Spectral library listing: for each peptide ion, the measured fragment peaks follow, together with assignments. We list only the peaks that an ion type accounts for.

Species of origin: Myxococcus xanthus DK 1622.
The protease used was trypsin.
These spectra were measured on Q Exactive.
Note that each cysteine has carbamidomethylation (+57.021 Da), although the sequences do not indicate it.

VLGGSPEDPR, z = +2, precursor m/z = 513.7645
72.082 41 immonium V
84.045 3 immonium E-18
86.097 46 immonium L/I
102.056 2 immonium E
112.087 3 immonium R-17
143.118 2 int. LG-28
158.092 2 y1-17
171.113 3 int. LG
175.119 16 y1
185.165 50 a2
213.160 16 b2
227.102 1 int. PE
255.145 3 y2-17
272.172 100 y2
315.166 2 int. LGGS
342.129 5 int. PED
613.293 7 y5
757.343 3 y7
814.368 26 y8
927.451 2 y9
Match probability: 99%

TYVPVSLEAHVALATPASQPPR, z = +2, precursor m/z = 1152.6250
169.134 9 int. VP-28
175.119 9 y1
197.128 9 int. VP
237.123 23 a2
265.118 57 b2
266.150 7 int. PVS-18
284.160 14 int. PVS
352.199 8 y3-17
364.187 15 b3
369.223 36 y3
397.247 3 int. PVSL
461.239 4 b4
497.284 7 y4
526.290 14 int. PVSLE
597.324 15 int. PVSLEA
752.406 50 y7
853.453 35 y8
872.967 8 y17^2+
889.467 4 b8
904.481 8 b18^2+
924.489 41 y9
960.502 3 b9
962.519 4 y19-17^2+
971.031 72 y19^2+
1020.561 15 y20^2+
1037.574 30 y10
1069.569 11 a10
1097.562 26 b10
1108.611 100 y11
1143.616 7 p-18^2+
1144.105 16 p-17^2+
1196.632 41 b11
1207.683 47 y12
1267.657 25 b12
1344.736 42 y13
1380.749 17 b13
1415.779 34 y14
1451.799 12 b14
1544.821 27 y15
1552.822 9 b15
1657.895 11 y16
1744.934 18 y17
1843.991 7 y18
1941.067 29 y19
Match probability: 99%